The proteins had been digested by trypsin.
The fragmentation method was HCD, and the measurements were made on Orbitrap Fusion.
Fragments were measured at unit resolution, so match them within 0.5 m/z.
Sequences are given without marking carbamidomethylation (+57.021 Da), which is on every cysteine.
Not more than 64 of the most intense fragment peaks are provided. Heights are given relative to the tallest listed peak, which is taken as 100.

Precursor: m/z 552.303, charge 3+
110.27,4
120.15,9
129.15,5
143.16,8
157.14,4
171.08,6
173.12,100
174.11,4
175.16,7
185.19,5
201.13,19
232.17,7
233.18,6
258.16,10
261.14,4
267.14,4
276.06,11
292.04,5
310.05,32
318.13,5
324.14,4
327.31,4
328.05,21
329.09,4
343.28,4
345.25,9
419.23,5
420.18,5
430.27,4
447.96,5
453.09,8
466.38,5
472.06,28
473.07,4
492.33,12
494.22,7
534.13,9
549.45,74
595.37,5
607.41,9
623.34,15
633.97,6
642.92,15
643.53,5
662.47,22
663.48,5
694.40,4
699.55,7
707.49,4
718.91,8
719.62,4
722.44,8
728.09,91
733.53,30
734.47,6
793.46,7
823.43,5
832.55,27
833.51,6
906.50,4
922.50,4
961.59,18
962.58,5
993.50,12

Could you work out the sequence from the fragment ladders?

Precursor neutral mass is 1653.887 Da (m/z 552.303, charge state 3+).

Take water plus a proton (19.018) as the start and read the y series from the C-terminus:
y1 175.16: +156.14 = R
y2 232.17: +57.01 = G
y3 345.25: +113.08 = L/I
y4 492.33: +147.08 = F
y5 549.45: +57.12 = G
y6 662.47: +113.02 = L/I
y7 733.53: +71.06 = A
y8 832.55: +99.02 = V
y9 961.59: +129.04 = E
Last y ion to MH+: 693.30 = a gap (residues unknown)

b ladder, read from the N-terminal end, beginning with a proton (1.007):
b2 201.13: +200.12 = a gap that could be A + E, or L/I + S, or T + V
b3 258.16: +57.03 = G
b ion 694.40: +436.24 = a gap (residues unknown)
b ion 823.43: +129.03 = E
b ion 922.50: +99.07 = V
b ion 993.50: +71.00 = A

Sequence with mass gaps: [200.12]G[436.24]EVALGFLGR. L = Leu or Ile.

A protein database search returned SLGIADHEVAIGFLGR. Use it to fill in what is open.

- SL: calculated 200.116, observed 200.12
- IADH: calculated 436.207, observed 436.24
Total: 1653.884 Da calculated, 1653.887 Da from the precursor.

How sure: secure
Annotated peaks: 120.15 is imm F | 157.14 is y1-H2O | 173.12 is a2 | 175.16 is y1 | 201.13 is b2 | 232.17 is y2 | 258.16 is b3 | 327.31 is y3-H2O | 343.28 is a4 | 345.25 is y3 | 492.33 is y4 | 549.45 is y5 | 607.41 is y11(2+) | 642.92 is y12(2+) | 662.47 is y6 | 663.48 is y6 M+1 | 694.40 is b7 | 699.55 is y13(2+) | 718.91 is y14-H2O(2+) | 728.09 is y14(2+) | 733.53 is y7 | 734.47 is y7 M+1 | 823.43 is b8 | 832.55 is y8 | 833.51 is y8 M+1 | 922.50 is b9 | 961.59 is y9 | 962.58 is y9 M+1 | 993.50 is b10